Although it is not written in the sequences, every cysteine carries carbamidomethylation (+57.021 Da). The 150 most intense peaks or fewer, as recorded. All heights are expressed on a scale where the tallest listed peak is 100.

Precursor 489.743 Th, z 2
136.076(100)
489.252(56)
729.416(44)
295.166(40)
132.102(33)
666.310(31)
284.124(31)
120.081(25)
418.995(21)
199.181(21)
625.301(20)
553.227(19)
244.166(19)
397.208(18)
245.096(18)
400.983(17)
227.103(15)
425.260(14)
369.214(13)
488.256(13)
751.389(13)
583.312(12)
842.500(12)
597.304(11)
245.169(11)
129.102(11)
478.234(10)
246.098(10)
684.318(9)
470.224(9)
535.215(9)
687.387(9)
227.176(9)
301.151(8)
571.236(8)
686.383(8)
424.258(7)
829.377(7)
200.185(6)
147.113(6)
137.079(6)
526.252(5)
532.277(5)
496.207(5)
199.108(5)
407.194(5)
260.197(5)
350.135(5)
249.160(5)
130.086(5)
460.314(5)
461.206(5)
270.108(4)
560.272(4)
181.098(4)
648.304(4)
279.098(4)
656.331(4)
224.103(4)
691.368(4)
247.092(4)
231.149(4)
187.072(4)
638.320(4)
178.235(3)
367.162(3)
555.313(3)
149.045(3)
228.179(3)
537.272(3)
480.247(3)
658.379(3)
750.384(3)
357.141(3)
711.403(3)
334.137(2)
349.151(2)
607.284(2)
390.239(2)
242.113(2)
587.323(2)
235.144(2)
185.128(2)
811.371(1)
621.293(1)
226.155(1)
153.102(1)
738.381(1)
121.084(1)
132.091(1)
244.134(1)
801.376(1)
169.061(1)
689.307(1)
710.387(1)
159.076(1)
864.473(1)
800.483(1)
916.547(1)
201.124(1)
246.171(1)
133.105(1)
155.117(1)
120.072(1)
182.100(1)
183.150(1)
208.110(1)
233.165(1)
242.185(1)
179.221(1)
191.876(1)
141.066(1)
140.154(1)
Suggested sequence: EGTPEGLYL (confidence 98%)
PTMs: none
Monoisotopic mass: 977.4706 Da
Cleavages seen: 5 of 8
Neutral mass: 977.471 Da
Residues the ladder does not order: E1-G2, P4-G6
Interpreted peaks: 136.076 Y immonium, 295.166 y2, 132.102 y1, 666.310 b7-18, 284.124 internal PEG, 553.227 b6-18, 397.208 internal PEGL, 684.318 b7, 571.236 b6, 829.377 b8-18, 137.079 Y immonium+i, 496.207 b5-18, 270.108 b3-18, 560.272 internal PEGLY, 691.368 y6, 187.072 b2, 367.162 b4-18, 390.239 y3-18, 169.061 b2-18, 159.076 a2, 133.105 y1+i

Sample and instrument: The study covers Spodoptera frugiperda and Trichoplusia ni. Protease for the digest: trypsin. Processing: isotope clusters collapsed and converted to charge 1; other peaks left as measured.